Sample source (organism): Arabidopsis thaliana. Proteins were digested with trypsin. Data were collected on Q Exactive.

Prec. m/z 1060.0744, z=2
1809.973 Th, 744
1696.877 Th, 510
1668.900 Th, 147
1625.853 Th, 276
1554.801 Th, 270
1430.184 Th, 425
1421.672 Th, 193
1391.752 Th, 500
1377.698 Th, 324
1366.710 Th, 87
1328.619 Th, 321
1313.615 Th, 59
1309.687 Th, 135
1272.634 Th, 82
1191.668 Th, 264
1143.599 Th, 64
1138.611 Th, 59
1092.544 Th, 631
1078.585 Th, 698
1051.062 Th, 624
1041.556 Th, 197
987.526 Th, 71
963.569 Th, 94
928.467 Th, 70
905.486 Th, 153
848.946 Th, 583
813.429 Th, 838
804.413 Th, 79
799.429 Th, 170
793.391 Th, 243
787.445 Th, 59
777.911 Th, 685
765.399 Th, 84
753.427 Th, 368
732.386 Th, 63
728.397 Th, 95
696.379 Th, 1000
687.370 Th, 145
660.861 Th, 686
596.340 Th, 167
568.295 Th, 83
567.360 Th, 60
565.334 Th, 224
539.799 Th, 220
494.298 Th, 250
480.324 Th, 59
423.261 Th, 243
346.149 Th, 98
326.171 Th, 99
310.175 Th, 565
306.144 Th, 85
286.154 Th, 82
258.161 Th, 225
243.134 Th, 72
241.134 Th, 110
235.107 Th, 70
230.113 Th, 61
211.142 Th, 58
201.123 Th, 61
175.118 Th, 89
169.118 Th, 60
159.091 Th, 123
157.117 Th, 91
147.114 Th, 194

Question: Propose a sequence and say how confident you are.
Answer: {"RPIISGEPLDIEAYAALYK": 0.99}

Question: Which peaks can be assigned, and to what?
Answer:
ion	m/z
y1+	147.114
IS internal	201.123
PI internal	211.142
AY internal	235.107
IE internal	243.134
AYA internal	306.144
y2+	310.175
PLD internal	326.171
y3+	423.261
b4+	480.324
y4+	494.298
b10++	539.799
y5+	565.334
b5+	567.360
PLDIE internal	568.295
b11++	596.340
b12++	660.861
b13-H2O++	687.370
b13++	696.379
y6+	728.397
b7+	753.427
b14++	777.911
y7+	799.429
b15-H2O++	804.413
b15++	813.429
b16++	848.946
b17++	905.486
y8+	928.467
b9+	963.569
y9+	1041.556
prec-H2O++	1051.062
b10+	1078.585
b11+	1191.668
y12+	1366.710
b13+	1391.752
b14+	1554.801
b15+	1625.853
a16+	1668.900
b16+	1696.877
b17+	1809.973